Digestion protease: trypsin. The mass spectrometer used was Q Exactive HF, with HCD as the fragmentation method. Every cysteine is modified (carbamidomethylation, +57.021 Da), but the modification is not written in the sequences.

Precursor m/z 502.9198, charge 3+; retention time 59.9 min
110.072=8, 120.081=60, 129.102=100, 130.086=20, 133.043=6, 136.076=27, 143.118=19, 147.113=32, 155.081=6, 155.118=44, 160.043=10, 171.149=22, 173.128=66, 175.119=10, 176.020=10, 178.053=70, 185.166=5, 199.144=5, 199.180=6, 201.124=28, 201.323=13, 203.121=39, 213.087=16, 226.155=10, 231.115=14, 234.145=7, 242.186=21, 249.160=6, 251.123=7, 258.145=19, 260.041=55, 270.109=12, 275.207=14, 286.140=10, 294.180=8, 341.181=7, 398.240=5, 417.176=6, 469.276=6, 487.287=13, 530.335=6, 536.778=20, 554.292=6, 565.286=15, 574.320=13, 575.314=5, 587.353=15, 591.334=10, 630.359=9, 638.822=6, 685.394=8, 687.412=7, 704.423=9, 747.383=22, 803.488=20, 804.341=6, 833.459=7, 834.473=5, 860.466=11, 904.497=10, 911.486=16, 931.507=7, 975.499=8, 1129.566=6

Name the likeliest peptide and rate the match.
* VMFGPDICGPGTKK: 99%

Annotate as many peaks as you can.
129.102 y1-H2O, 120.081 imm F, 203.121 a2, 147.113 y1, 747.383 y7, 536.778 y10 2+, 130.086 y1-NH3, 565.286 y11 2+, 587.353 y6, 275.207 y2, 231.115 b2, 270.109 internal GPD, 860.466 y8, 294.180 y6 2+, 975.499 y9, 638.822 y12 2+, 1129.566 y11, 417.176 internal FGPD, 133.043 imm C(cam), 530.335 y5

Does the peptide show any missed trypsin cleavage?
Total missed: 1 (after K13).